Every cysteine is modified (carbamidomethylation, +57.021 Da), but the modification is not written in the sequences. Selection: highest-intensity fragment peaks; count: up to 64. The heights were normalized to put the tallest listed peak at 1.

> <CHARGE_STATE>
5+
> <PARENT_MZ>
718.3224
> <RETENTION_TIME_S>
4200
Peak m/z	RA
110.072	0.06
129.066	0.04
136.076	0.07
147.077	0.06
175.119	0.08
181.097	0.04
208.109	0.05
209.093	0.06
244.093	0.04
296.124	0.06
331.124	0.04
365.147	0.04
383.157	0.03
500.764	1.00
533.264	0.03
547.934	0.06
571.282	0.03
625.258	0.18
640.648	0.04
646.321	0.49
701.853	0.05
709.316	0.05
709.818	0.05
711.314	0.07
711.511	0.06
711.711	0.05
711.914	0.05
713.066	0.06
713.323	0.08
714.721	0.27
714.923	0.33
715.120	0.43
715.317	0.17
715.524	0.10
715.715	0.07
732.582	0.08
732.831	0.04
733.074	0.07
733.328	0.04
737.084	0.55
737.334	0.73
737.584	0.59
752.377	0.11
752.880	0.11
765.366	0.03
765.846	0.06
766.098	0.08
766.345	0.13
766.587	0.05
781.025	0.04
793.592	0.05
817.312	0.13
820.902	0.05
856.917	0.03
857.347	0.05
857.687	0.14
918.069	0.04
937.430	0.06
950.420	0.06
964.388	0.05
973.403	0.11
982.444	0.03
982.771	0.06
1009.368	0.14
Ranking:
#1 QPSSQDPPDASHCEDPQAHTVTSDPVRDTQER: very likely
PTMs: only the fixed ones
Explained intensity: 49%
Bonds covered: 10 of 31
Precursor neutral mass: 3586.576 Da
Residues whose order the peaks leave open: Q1-D6, P7-H12, C13-D15, P16-Q17, V21-D24, P25-D28, T29-E31
Peaks accounted for: 110.072 (imm. H); 175.119 (y1); 208.109 (b2-H2O); 209.093 (b2-NH3); 296.124 (b3-NH3); 331.124 (internal SQD); 383.157 (b4-NH3); 500.764 (y8^2+); 533.264 (y4); 571.282 (y15^3+); 625.258 (b6-H2O); 646.321 (y17^3+); 701.853 (y12^2+); 714.721 (precursor-H2O^5+); 714.923 (precursor-NH3^5+); 715.120 (precursor-NH3^5+ 13C); 715.317 (precursor-NH3^5+ 13C2); 715.524 (precursor-NH3^5+ 13C3); 752.377 (y13^2+); 752.880 (y13^2+ 13C); 781.025 (y20^3+); 817.312 (b15-H2O^2+); 820.902 (y14^2+); 982.444 (y26^3+); 982.771 (y26^3+ 13C)

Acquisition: Species sampled: Homo sapiens. Conditions of this sample: material: colorectal tissue, microdissected cells (FFPE); clinical group: adenoma. The proteins were cleaved with trypsin. MS/MS fragmentation: HCD.